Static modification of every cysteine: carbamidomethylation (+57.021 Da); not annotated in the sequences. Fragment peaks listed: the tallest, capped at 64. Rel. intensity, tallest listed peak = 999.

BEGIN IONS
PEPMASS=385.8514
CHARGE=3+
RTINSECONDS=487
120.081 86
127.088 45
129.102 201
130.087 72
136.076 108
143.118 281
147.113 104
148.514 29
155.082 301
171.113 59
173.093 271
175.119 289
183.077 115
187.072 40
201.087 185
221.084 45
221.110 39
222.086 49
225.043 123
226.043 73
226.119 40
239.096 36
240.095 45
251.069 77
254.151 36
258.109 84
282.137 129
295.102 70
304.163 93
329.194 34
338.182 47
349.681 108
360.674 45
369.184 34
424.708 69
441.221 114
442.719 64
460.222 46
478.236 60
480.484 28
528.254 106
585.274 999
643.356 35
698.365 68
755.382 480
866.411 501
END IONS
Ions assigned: -
What it could be: none found

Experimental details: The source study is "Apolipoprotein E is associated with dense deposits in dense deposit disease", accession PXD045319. The origin of the sample is Homo sapiens. enzyme=trypsin.